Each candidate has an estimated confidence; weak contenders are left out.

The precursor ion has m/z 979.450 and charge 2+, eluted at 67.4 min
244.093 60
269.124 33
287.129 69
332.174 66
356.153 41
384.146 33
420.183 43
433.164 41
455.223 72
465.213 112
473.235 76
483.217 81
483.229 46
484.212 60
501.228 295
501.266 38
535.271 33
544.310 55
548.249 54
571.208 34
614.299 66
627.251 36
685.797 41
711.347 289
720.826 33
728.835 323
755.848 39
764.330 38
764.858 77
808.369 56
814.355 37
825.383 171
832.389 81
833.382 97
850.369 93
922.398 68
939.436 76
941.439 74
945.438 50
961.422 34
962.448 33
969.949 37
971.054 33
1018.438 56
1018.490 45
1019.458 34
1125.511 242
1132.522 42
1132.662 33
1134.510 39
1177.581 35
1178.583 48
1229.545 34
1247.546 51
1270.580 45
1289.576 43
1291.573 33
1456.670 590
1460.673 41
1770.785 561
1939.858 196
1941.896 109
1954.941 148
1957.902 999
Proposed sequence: IEDGSPAYWNNPYFER
Reliability: more likely than not, 80%
Measured neutral mass: 1956.885 Da
Peak assignments: 484.212 (b5-H2O) | 614.299 (y4) | 711.347 (y5) | 728.835 (y11^2) | 808.369 (y6-NH3) | 825.383 (y6) | 833.382 (b8) | 922.398 (y7-NH3) | 939.436 (y7) | 1019.458 (b9) | 1125.511 (y8) | 1229.545 (b11-H2O) | 1247.546 (b11) | 1270.580 (y9-H2O) | 1456.670 (y11)

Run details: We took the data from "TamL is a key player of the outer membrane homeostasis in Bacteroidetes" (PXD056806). The sample was sourced from Flavobacterium johnsoniae. Sample details: medium: CYE medium. Enzyme used for proteolysis: trypsin. Acquired on timsTOF Pro.